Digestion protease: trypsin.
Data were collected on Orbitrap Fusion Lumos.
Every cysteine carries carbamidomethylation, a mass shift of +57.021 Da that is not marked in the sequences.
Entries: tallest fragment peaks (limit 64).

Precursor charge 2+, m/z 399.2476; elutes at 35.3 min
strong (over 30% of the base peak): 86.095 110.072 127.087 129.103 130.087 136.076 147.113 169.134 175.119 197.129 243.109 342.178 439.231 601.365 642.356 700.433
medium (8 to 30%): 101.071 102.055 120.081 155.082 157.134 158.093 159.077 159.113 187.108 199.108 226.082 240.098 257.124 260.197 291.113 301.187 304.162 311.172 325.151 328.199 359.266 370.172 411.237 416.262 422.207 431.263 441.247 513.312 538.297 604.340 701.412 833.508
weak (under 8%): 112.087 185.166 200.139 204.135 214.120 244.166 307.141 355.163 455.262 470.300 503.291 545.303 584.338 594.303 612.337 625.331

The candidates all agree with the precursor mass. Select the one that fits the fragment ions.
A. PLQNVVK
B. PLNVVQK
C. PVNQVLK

C, sequence PVNQVLK. Matched ions (b and y): 2 for A, 2 for B and 11 for C.

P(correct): 0.99
Fragment matches:
86.095 → L/I immonium
101.071 → Q immonium
129.103 → y1-H2O
130.087 → y1-NH3
147.113 → y1
169.134 → a2
197.129 → b2
244.166 → y4++
260.197 → y2
301.187 → y5++
311.172 → b3
342.178 → internal VNQ
359.266 → y3
411.237 → a4
422.207 → b4-NH3
439.231 → b4
441.247 → internal VNQV
455.262 → internal NQVL
470.300 → y4-NH3
538.297 → b5
584.338 → y5-NH3
601.365 → y5
700.433 → y6